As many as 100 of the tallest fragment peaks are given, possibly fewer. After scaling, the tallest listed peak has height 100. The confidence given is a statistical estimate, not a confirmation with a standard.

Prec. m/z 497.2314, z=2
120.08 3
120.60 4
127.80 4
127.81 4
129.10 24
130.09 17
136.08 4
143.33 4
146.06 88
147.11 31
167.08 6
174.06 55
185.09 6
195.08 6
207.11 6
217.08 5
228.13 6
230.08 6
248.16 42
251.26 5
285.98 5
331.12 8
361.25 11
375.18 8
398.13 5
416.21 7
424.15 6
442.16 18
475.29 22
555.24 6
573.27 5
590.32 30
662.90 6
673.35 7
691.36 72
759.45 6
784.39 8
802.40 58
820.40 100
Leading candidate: [+42.0106]-METDNLTK
Probability correct: 0.99
Other candidates: none
Bond coverage: 7 of 7
Interpreted peaks:
m/z 129.10: y(1)-H2O
m/z 130.09: y(1)-NH3
m/z 146.06: a(1)
m/z 147.11: y(1)
m/z 174.06: b(1)
m/z 217.08: TD internal
m/z 228.13: NL internal
m/z 230.08: DN internal
m/z 248.16: y(2)
m/z 331.12: TDN internal
m/z 361.25: y(3)
m/z 475.29: y(4)
m/z 590.32: y(5)
m/z 673.35: y(6)-H2O
m/z 691.36: y(6)
m/z 802.40: y(7)-H2O
m/z 820.40: y(7)

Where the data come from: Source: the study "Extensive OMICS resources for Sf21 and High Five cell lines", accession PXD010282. The study's record names Spodoptera frugiperda and Trichoplusia ni. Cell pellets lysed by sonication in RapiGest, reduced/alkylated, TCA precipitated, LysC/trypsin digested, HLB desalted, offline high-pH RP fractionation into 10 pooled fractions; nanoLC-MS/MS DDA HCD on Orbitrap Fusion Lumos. Recorded for this sample: strain: High Five; material: cells; extract: tryptic peptides, high pH reversed-phase prefractionated; method: MaxQuant Andromeda peak list, HCD FTMS. Protease: trypsin. Processing: isotope clusters collapsed and converted to charge 1; other peaks left as measured.